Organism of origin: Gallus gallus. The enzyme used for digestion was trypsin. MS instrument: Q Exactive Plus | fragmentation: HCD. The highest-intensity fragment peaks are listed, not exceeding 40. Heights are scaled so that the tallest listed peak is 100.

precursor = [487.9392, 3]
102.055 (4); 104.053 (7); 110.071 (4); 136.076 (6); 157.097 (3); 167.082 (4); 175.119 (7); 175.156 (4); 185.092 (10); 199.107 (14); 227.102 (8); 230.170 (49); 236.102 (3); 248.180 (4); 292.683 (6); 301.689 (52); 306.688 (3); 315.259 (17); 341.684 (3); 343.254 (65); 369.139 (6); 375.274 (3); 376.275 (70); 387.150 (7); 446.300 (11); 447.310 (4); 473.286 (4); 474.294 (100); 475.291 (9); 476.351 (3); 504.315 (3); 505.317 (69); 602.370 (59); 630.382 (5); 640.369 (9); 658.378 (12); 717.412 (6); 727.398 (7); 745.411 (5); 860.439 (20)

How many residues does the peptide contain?
A total of 9 residues.

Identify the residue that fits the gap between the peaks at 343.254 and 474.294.
The match is methionine (M): gap 131.040, residue mass 131.040.

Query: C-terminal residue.
It is lysine (K).

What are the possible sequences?
[+229.1629]-LMPSSDPEK[+229.1629] (almost certain)

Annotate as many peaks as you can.
  474.294 b2
  376.275 y1
  505.317 y2
  343.254 b1
  602.370 y3
  301.689 y3^2
  230.170 tag ion
  860.439 b6
  315.259 a1
  199.107 PE-CO internal
  658.378 b4
  446.300 a2
  185.092 PS internal
  640.369 b4-H2O
  227.102 PE internal
  387.150 PSSD internal
  727.398 b5-H2O
  104.053 imm(M)
  717.412 a5
  292.683 y3-H2O^2
  630.382 a4
  745.411 b5
  167.082 PS-H2O internal
  102.055 imm(E)
  157.097 PS-CO internal

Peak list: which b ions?
b1, b2, b4, b5 and b6.

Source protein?
peptidylprolyl isomerase (FKBP10, A0A8V0ZPD8), residues 562 to 570.